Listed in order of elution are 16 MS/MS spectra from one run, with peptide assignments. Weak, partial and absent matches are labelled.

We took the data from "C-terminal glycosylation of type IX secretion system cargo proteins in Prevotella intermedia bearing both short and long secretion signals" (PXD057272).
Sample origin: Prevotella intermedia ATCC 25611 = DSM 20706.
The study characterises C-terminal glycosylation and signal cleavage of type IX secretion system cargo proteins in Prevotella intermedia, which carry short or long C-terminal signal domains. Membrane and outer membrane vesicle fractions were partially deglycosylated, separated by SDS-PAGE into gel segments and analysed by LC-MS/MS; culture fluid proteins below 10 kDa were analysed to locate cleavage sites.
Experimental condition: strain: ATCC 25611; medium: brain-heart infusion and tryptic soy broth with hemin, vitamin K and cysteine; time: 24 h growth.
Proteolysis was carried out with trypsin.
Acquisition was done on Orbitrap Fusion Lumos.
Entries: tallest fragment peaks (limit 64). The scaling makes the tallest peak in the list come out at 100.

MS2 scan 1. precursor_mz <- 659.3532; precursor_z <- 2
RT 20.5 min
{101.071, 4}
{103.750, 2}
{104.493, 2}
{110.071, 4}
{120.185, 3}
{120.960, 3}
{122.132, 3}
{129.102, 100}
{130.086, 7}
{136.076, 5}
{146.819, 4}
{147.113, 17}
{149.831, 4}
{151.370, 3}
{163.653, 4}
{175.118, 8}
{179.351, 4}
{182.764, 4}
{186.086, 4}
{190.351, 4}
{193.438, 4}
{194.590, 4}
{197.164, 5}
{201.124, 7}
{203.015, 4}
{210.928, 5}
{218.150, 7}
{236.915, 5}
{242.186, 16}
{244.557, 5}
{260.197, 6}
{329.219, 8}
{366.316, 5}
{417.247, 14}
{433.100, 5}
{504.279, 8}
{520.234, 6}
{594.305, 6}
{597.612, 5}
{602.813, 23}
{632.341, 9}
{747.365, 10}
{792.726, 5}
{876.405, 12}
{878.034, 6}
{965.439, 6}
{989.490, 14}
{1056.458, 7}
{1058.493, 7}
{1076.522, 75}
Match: IKSLEDQSAQAK
Conf.: 75%
Not ruled out: something else (25%)
Ions assigned: y1 (147.113), y2 (218.150), y4 (417.247), y5 (504.279), y6 (632.341), y7 (747.365), y8 (876.405), y9 (989.490), y10 (1076.522), y11²⁺ (602.813), b2 (242.186), b3 (329.219), y1-H2O (129.102), y1-NH3 (130.086), y2-NH3 (201.124), y11-NH3²⁺ (594.305), Imm-Q (101.071)

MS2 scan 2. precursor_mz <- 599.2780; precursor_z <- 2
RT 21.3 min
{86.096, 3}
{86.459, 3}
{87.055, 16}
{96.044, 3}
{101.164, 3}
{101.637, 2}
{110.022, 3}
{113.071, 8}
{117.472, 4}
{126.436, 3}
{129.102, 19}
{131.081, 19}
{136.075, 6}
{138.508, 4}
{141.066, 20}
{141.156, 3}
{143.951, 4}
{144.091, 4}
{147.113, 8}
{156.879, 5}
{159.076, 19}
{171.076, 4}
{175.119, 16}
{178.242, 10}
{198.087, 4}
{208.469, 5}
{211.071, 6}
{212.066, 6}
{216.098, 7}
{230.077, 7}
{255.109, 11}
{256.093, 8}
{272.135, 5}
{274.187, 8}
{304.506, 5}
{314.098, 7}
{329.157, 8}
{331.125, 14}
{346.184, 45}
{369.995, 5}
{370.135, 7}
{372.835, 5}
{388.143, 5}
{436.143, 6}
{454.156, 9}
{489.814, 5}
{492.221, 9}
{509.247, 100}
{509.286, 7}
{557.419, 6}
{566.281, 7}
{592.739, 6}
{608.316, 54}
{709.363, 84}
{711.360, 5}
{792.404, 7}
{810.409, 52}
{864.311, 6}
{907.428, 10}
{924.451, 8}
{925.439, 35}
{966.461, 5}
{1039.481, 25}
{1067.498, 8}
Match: GTNN(deam)TTVYGNR
Conf.: 95%
Not ruled out: none
Ions assigned: y1 (175.119), y3 (346.184), y4 (509.247), y5 (608.316), y6 (709.363), y7 (810.409), y8 (925.439), y9 (1039.481), b2 (159.076), b4 (388.143), y2-NH3 (272.135), y3-NH3 (329.157), y4-NH3 (492.221), y7-H2O (792.404), y8-H2O (907.428), b2-H2O (141.066), b3-H2O (255.109), b3-NH3 (256.093), b4-H2O (370.135), a2 (131.081), int(TN-H2O) (198.087), int(TN) (216.098), int(NN(deam)) (230.077), int(TNN(deam)) (331.125), Imm-N (87.055), Imm-Y (136.075)

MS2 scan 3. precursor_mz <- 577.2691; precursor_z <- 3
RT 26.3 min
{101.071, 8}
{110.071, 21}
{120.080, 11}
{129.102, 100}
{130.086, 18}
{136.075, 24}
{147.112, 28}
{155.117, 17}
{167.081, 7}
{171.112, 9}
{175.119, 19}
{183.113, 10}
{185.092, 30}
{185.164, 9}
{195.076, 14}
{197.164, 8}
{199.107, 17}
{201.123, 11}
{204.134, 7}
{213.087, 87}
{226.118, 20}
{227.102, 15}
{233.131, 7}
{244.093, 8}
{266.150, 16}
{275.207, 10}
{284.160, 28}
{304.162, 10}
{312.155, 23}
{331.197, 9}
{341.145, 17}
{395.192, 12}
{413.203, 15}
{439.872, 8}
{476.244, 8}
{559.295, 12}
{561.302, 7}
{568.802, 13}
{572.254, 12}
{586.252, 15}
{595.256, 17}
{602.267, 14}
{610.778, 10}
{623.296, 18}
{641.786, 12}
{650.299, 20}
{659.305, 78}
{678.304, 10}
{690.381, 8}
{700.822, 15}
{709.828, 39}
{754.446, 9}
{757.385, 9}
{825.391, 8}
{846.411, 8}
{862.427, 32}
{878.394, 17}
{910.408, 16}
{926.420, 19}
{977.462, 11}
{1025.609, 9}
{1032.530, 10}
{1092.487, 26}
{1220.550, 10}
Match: (+26)-EGVTPQDVC(cam)DRYHK
Conf.: 85%
Not ruled out: something else (15%)
Ions assigned: y1 (147.112), y6 (878.394), y7 (977.462), y8 (1092.487), y9 (1220.550), y9²⁺ (610.778), y10²⁺ (659.305), y11²⁺ (709.828), b2 (213.087), b3 (312.155), b4 (413.203), y1-H2O (129.102), y1-NH3 (130.086), y9-NH3²⁺ (602.267), y10-H2O²⁺ (650.299), y11-H2O²⁺ (700.822), b2-H2O (195.076), b4-H2O (395.192), a2 (185.092), a3 (284.160), int(TP-CO) (171.112), int(VT-H2O) (183.113), int(TP) (199.107), int(VT) (201.123), int(PQ) (226.118), int(QD) (244.093), int(PQD) (341.145), int(DRYH) (572.254), Imm-Q (101.071), Imm-H (110.071), Imm-Y (136.075)

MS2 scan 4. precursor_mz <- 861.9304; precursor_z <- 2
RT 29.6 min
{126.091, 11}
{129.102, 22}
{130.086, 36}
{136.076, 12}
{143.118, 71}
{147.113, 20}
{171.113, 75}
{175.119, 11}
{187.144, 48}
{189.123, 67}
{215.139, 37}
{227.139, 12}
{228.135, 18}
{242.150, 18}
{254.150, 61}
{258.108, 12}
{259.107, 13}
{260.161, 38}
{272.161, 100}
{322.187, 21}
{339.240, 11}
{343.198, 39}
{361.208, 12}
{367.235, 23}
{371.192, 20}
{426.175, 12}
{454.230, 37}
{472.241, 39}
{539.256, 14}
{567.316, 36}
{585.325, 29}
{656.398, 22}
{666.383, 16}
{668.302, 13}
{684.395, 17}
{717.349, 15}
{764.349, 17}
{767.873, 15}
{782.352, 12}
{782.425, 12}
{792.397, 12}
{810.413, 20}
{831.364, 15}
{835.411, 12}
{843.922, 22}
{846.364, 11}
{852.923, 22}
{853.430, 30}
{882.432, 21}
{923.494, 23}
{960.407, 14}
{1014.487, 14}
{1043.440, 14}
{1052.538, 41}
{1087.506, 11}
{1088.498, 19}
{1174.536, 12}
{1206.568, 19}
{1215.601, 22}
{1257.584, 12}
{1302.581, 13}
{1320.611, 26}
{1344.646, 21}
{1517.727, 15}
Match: GITINSSHIEYETEK isolated at M+2
Conf.: 90%
Not ruled out: none
Ions assigned: y1 (147.113), b2 (171.113), b3 (272.161), b8 (810.413), b9 (923.494), b10 (1052.538), b11 (1215.601), b12 (1344.646), y1-H2O (129.102), y1-NH3 (130.086), b3-H2O (254.150), b4-H2O (367.235), b8-H2O (792.397), a2 (143.118), int(NSSH) (426.175), Imm-Y (136.076)

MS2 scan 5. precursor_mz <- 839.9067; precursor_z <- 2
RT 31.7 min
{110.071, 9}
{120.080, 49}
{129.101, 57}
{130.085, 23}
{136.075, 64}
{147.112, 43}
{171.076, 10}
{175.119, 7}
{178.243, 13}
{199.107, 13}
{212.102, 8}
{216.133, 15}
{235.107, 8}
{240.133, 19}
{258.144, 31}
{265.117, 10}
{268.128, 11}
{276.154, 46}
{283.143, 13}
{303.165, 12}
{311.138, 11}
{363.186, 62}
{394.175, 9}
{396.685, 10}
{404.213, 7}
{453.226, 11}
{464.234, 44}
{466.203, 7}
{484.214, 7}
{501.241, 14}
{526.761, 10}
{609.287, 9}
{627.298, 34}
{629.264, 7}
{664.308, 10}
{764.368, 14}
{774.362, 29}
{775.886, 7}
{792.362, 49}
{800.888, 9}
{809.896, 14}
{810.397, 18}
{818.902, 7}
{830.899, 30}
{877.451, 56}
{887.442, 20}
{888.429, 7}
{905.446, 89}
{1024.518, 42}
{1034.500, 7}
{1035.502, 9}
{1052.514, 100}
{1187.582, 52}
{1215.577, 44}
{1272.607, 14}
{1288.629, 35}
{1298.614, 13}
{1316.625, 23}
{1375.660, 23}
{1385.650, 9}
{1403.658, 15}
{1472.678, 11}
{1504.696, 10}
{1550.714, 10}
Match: ETNRYQIFYTST(fo)K
Conf.: 90%
Not ruled out: none
Ions assigned: y1 (147.112), y2 (276.154), y3 (363.186), y4 (464.234), y5 (627.298), y6 (774.362), y7 (887.442), b4 (501.241), b5 (664.308), b6 (792.362), b6²⁺ (396.685), b7 (905.446), b7²⁺ (453.226), b8 (1052.514), b8²⁺ (526.761), b9 (1215.577), b10 (1316.625), b11 (1403.658), y1-H2O (129.101), y1-NH3 (130.085), y2-H2O (258.144), y5-H2O (609.287), b4-NH3 (484.214), b8-H2O (1034.500), b10-H2O (1298.614), b11-H2O (1385.650), a6 (764.368), a7 (877.451), a8 (1024.518), a9 (1187.582), a10 (1288.629), a11 (1375.660), parent-H2O²⁺ (830.899), int(YT) (265.117), int(FY-CO) (283.143), int(FY) (311.138), Imm-F (120.080), Imm-Y (136.075), b8-H2O M+1 (1035.502)

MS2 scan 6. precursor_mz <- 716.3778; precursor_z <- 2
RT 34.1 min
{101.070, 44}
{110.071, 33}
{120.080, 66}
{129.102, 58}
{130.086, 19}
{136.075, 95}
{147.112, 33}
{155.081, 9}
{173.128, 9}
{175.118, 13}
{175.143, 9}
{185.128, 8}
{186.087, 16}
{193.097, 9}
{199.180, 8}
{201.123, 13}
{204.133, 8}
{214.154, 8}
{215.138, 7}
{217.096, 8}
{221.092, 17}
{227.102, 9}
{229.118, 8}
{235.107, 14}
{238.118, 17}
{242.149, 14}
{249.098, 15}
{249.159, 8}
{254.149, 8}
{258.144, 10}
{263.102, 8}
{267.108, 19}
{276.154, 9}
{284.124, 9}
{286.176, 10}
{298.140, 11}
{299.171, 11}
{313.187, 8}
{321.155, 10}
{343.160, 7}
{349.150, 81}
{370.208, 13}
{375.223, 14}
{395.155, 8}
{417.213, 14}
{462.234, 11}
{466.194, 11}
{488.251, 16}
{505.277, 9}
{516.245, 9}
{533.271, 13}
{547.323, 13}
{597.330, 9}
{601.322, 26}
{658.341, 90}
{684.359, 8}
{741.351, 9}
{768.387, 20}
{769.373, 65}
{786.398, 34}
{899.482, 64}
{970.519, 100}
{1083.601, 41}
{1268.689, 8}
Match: YGQLAIQGPE(me)AE(me)K
Conf.: 40%
Not ruled out: something else (60%)
Ions assigned: y1 (147.112), y5 (601.322), y6 (658.341), y7 (786.398), y8 (899.482), y9 (970.519), y10 (1083.601), y12 (1268.689), b2 (221.092), b3 (349.150), b4 (462.234), b5 (533.271), y1-H2O (129.102), y1-NH3 (130.086), y7-H2O (768.387), y7-NH3 (769.373), y11-H2O²⁺ (597.330), b5-NH3 (516.245), a2 (193.097), a3 (321.155), a5 (505.277), int(GP) (155.081), int(LA) (185.128), int(GQ) (186.087), int(QL-CO) (214.154), int(QL) (242.149), int(GPE(me)) (298.140), int(GQL) (299.171), int(QLA) (313.187), int(GQLA) (370.208), Imm-Q (101.070), Imm-Y (136.075)

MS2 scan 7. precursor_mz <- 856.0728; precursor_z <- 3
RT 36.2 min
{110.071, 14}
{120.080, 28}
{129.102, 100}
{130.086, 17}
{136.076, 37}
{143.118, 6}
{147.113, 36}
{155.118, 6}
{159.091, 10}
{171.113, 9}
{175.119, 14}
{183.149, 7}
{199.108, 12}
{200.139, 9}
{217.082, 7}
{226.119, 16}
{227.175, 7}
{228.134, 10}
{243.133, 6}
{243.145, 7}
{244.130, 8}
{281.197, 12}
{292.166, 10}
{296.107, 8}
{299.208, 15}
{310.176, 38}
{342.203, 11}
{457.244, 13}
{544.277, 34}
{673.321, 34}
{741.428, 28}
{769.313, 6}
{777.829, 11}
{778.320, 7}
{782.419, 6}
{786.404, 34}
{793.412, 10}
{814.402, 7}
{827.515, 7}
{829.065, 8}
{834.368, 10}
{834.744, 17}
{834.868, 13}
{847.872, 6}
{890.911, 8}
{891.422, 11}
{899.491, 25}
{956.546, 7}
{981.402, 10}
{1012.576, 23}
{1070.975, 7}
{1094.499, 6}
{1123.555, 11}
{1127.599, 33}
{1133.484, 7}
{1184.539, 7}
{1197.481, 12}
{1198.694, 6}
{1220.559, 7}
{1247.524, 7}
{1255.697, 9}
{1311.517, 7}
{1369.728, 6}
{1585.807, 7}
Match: KAVQEM(diox)M(ox)DSENKDLLIESFYK
Conf.: 85%
Not ruled out: something else (15%)
Ions assigned: y1 (147.113), y2 (310.176), y3 (457.244), y4 (544.277), y5 (673.321), y6 (786.404), y7 (899.491), y8 (1012.576), y9 (1127.599), y10 (1255.697), y11 (1369.728), y13 (1585.807), y13²⁺ (793.412), b2 (200.139), b3 (299.208), b8 (981.402), b10 (1197.481), b11 (1311.517), b13²⁺ (777.829), b14²⁺ (834.368), b15²⁺ (890.911), y1-H2O (129.102), y1-NH3 (130.086), y2-H2O (292.166), b3-H2O (281.197), b10-CH4SO (1133.484), b11-CH4SO (1247.524), b13-NH3²⁺ (769.313), parent-CH4SO³⁺ (834.744), int(AV-CO) (143.118), int(AV) (171.113), int(SE) (217.082), int(LL) (227.175), int(VQ) (228.134), int(IE) (243.133), int(NK) (243.145), int(KD) (244.130), int(DLL) (342.203), Imm-F (120.080), Imm-Y (136.076), b14²⁺ M+1 (834.868)

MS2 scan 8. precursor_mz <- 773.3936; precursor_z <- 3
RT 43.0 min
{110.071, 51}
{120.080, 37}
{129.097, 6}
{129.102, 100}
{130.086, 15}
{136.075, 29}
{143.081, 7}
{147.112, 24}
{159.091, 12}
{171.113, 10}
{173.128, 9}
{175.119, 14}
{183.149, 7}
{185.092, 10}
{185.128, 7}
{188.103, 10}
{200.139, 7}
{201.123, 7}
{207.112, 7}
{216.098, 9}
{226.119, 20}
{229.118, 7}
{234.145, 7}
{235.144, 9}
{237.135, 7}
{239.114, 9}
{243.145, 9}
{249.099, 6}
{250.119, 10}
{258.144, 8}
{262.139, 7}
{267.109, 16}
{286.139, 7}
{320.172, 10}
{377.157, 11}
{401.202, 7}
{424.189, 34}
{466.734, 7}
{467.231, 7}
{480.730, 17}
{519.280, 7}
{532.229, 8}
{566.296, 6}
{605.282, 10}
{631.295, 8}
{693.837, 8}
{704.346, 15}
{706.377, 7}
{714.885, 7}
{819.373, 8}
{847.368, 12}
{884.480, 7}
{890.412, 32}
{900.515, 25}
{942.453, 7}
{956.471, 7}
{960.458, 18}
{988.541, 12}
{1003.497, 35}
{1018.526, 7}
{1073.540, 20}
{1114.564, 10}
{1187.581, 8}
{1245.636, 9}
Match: unidentified

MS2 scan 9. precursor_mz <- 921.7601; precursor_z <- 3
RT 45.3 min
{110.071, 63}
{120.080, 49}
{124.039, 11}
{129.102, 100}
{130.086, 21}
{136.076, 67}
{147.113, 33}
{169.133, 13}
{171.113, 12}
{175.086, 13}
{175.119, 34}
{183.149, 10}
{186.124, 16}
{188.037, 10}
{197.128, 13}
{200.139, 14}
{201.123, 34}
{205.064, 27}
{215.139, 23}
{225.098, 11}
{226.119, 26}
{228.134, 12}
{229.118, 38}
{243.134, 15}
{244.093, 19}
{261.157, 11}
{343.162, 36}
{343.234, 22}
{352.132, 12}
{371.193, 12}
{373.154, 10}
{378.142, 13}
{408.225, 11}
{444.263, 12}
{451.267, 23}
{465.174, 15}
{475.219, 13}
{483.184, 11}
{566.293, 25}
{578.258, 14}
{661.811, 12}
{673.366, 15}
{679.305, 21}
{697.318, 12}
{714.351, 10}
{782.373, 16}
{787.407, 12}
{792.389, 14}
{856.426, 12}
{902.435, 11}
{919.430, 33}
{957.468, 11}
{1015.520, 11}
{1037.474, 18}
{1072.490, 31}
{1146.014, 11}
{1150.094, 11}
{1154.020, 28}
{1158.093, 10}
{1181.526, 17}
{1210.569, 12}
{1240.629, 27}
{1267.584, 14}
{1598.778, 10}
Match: VENLYAYLRDQTDFDHTDDYIR isolated at M+1
Conf.: 90%
Not ruled out: none
Ions assigned: y1 (175.119), y3 (451.267), y4 (566.293), y6 (782.373), y7 (919.430), y9 (1181.526), y17²⁺ (1072.490), y18²⁺ (1154.020), y19²⁺ (1210.569), y20²⁺ (1267.584), b2 (229.118), b3 (343.162), a2 (201.123), Imm-H (110.071), Imm-F (120.080), Imm-Y (136.076)

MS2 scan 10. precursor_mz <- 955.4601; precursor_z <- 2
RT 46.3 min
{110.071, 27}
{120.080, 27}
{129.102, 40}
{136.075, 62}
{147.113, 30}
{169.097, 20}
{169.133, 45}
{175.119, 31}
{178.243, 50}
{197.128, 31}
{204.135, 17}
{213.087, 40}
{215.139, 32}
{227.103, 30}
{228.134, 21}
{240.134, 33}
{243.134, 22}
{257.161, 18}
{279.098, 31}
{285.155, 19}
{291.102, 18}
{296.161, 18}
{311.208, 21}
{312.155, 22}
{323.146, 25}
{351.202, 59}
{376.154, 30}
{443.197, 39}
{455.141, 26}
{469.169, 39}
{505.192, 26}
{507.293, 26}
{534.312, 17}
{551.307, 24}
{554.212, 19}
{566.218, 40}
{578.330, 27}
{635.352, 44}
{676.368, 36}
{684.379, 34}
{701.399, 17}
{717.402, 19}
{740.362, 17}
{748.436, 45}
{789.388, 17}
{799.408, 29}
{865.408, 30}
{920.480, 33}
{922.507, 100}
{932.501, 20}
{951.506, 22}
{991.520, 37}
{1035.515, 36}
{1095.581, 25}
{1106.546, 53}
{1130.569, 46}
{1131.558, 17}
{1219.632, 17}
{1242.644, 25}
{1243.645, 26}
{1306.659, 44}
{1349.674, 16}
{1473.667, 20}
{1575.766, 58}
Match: none found

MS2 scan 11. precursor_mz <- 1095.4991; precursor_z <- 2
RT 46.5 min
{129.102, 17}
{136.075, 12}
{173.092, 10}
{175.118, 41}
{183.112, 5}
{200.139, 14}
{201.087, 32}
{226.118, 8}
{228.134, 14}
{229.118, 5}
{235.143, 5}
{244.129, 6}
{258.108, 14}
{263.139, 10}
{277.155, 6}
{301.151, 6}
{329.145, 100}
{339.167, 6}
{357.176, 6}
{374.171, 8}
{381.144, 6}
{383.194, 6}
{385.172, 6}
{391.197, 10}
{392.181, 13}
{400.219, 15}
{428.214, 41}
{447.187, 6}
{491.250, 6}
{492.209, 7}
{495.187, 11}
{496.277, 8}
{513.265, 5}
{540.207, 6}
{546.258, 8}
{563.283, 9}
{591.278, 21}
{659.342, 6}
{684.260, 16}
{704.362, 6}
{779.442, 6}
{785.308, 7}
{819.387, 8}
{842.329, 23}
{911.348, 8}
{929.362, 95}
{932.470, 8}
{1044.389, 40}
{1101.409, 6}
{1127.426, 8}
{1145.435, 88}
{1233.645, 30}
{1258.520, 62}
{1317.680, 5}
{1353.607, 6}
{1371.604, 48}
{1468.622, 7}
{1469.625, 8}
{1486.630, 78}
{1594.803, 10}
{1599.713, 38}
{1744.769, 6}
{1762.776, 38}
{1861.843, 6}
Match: AEQVYIDLLTDSGTGSM(diox)SDR
Conf.: 85%
Not ruled out: something else (15%)
Ions assigned: y1 (175.118), y4 (540.207), y6 (684.260), y7 (785.308), y8 (842.329), y9 (929.362), y10 (1044.389), y11 (1145.435), y12 (1258.520), y13 (1371.604), y14 (1486.630), y15 (1599.713), y16 (1762.776), y17 (1861.843), b2 (201.087), b3 (329.145), b4 (428.214), b5 (591.278), b6 (704.362), b7 (819.387), b8 (932.470), y9-H2O (911.348), y11-H2O (1127.426), y14-H2O (1468.622), y16-H2O (1744.769), a2 (173.092), a3 (301.151), a4 (400.219), a5 (563.283), int(QV-CO) (200.139), int(QV) (228.134), int(ID) (229.118), int(VY-CO) (235.143), int(EQ) (258.108), int(VY) (263.139), int(YI) (277.155), int(EQV-H2O) (339.167), int(EQV) (357.176), int(QVY) (391.197), int(YID) (392.181), int(VYID) (491.250), Imm-Y (136.075), y14-H2O M+1 (1469.625)

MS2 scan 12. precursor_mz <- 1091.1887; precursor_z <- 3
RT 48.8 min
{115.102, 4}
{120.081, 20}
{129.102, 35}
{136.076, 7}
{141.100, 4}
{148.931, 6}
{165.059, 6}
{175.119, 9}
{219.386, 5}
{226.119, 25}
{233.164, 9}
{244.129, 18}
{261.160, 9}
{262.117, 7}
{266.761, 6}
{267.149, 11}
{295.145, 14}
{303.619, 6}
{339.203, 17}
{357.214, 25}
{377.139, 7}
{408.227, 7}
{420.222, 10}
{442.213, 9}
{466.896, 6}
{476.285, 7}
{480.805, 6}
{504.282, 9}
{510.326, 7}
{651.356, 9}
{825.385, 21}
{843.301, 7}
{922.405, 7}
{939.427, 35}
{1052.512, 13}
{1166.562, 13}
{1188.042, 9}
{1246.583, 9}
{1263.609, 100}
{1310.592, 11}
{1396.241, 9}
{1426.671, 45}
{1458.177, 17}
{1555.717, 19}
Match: DKLFFFVNFEDANKEYPNINGYGQTGSR isolated at M+1
Conf.: 80%
Not ruled out: something else (20%)
Ions assigned: y1 (175.119), y4 (420.222), y8 (825.385), y9 (939.427), y10 (1052.512), y11 (1166.562), y12 (1263.609), y13 (1426.671), y14 (1555.717), b2 (244.129), b3 (357.214), b4 (504.282), b5 (651.356), y9-NH3 (922.405), y12-NH3 (1246.583), b2-H2O (226.119), b3-H2O (339.203), a4 (476.285), int(LF-CO) (233.164), int(LF) (261.160), int(NF) (262.117), int(FF-CO) (267.149), int(FF) (295.145), int(LFF) (408.227), int(FFF) (442.213), Imm-F (120.081), Imm-Y (136.076)

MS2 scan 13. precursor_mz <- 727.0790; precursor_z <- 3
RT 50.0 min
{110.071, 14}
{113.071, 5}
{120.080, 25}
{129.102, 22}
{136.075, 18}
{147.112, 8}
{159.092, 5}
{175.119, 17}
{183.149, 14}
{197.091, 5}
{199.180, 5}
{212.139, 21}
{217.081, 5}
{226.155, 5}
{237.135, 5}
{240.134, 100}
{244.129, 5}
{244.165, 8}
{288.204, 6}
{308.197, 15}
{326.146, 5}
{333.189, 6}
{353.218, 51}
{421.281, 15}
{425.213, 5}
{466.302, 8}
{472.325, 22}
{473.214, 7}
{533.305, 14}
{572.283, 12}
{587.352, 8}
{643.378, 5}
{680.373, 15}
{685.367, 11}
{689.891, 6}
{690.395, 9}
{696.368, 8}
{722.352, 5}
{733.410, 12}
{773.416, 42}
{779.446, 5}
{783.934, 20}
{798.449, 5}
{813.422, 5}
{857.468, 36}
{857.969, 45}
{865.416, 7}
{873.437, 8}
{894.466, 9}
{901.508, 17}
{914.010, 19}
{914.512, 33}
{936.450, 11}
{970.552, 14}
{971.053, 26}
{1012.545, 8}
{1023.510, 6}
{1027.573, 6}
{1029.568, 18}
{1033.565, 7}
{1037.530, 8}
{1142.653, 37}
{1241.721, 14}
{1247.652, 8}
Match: (+26)-VNLLFTSHVLQKGEDAILR
Conf.: 85%
Not ruled out: something else (15%)
Ions assigned: y1 (175.119), y2 (288.204), y4 (472.325), y5 (587.352), y7 (773.416), y8 (901.508), y9 (1029.568), y10 (1142.653), y11 (1241.721), y12²⁺ (689.891), y13²⁺ (733.410), y14²⁺ (783.934), y15²⁺ (857.468), y16²⁺ (914.010), y17²⁺ (970.552), y18²⁺ (1027.573), b2 (240.134), b3 (353.218), b4 (466.302), y9-NH3 (1012.545), a2 (212.139), int(HV) (237.135), int(TSH) (326.146), int(TSHV) (425.213), int(FTSH) (473.214), Imm-H (110.071), Imm-F (120.080), y12²⁺ M+1 (690.395), y15²⁺ M+1 (857.969), y16²⁺ M+1 (914.512), y17²⁺ M+1 (971.053)

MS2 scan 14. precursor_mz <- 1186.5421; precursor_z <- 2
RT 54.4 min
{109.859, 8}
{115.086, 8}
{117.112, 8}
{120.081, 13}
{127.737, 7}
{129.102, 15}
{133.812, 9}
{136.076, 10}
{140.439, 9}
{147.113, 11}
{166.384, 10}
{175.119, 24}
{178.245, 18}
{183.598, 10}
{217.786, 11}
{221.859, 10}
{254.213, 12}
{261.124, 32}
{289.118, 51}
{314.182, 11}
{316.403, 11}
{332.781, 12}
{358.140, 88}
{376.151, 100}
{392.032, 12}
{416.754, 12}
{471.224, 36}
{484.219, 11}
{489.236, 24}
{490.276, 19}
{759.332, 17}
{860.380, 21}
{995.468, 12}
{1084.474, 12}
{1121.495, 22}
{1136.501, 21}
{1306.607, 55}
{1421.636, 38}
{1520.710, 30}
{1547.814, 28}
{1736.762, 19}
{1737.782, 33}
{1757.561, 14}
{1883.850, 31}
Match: (+26)-DFSLFTDVDGKNFTYEEYR
Conf.: 85%
Not ruled out: something else (15%)
Ions assigned: y1 (175.119), y5 (759.332), y6 (860.380), y8 (1121.495), y10 (1306.607), y11 (1421.636), y12 (1520.710), y14 (1736.762), y15 (1883.850), b2 (289.118), b3 (376.151), b4 (489.236), b3-H2O (358.140), b4-H2O (471.224), a2 (261.124), Imm-F (120.081), Imm-Y (136.076)

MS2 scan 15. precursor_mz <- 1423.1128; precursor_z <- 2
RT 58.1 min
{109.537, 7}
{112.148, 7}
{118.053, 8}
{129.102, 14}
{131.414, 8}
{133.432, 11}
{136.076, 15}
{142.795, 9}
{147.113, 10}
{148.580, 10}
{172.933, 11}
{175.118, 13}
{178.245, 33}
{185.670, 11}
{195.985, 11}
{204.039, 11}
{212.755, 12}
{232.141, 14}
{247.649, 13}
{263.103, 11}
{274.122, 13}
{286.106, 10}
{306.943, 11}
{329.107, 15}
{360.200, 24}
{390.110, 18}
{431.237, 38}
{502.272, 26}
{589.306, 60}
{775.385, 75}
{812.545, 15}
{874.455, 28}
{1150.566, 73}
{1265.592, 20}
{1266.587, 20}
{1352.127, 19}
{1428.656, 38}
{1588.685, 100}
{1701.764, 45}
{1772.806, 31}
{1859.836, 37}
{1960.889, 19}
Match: LC(cam)GGDM(ox)SFTSAIC(cam)YDFEVWSAAQGR isolated at M+1
Conf.: 99%
Not ruled out: none
Ions assigned: y1 (175.118), y2 (232.141), y3 (360.200), y4 (431.237), y5 (502.272), y6 (589.306), y7 (775.385), y8 (874.455), y10 (1150.566), y11 (1265.592), y12 (1428.656), y13 (1588.685), y14 (1701.764), y15 (1772.806), y16 (1859.836), y17 (1960.889), b2 (274.122), int(DF) (263.103), int(C(cam)GGD) (390.110), Imm-Y (136.076), y11 M+1 (1266.587)

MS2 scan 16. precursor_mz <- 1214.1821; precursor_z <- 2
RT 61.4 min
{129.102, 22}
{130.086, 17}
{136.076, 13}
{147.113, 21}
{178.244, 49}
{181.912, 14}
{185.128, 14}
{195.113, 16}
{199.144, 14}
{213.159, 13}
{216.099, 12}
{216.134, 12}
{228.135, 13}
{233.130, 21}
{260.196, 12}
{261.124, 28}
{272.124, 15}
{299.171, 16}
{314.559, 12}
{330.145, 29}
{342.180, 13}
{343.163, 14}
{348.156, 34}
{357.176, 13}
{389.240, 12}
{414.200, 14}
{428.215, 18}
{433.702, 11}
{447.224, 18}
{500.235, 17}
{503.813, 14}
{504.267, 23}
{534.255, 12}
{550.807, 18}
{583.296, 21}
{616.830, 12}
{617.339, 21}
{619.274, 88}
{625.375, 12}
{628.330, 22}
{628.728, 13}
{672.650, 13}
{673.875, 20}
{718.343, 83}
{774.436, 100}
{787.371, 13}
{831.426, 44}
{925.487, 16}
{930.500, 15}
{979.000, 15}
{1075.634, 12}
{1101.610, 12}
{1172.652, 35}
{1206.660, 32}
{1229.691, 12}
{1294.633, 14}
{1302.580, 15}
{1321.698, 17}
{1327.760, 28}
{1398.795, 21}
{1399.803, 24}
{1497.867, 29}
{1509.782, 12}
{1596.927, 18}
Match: (+26)-YASVGDVIVVAVQNVIPSSDIKK
Conf.: 90%
Not ruled out: none
Ions assigned: y1 (147.113), y7 (774.436), y12 (1327.760), y13 (1398.795), y14 (1497.867), y15 (1596.927), b2 (261.124), b3 (348.156), b4 (447.224), b6 (619.274), b7 (718.343), b8 (831.426), b9 (930.500), y1-H2O (129.102), y1-NH3 (130.086), b3-H2O (330.145), a2 (233.130), int(VV) (199.144), int(VI) (213.159), int(VQ) (228.135), int(VGD) (272.124), int(AVQ) (299.171), int(VQN) (342.180), int(PSSDI) (500.235), int(PSSDIK) (628.330), Imm-Y (136.076), y13 M+1 (1399.803)